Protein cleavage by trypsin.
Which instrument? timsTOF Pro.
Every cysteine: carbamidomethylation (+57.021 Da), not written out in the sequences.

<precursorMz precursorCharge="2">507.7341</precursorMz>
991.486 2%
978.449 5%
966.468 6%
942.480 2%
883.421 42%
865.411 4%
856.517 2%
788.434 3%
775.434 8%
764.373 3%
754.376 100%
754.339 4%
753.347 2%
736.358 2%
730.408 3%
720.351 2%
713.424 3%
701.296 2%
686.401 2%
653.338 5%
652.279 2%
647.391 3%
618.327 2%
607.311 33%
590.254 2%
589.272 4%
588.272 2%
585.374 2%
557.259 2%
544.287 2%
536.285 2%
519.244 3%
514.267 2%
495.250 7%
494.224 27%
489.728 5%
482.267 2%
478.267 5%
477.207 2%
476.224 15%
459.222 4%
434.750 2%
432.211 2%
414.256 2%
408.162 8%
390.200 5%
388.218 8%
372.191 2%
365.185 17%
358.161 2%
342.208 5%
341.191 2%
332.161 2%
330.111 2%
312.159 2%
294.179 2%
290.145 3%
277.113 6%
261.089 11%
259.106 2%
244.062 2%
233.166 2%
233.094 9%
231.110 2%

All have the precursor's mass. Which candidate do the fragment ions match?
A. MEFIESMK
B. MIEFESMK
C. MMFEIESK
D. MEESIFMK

A, which is MEFIESMK. Matching b and y ions: 7 for A, 3 for B, 2 for C and 4 for D.

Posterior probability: 99%
Ions assigned: a2 233.094, b2 261.089, y3 365.185, internal EFI-H2O 372.191, internal EFI 390.200, b3 408.162, y4 494.224, internal EFIE 519.244, y5 607.311, y6 754.376, y7-H2O 865.411, y7 883.421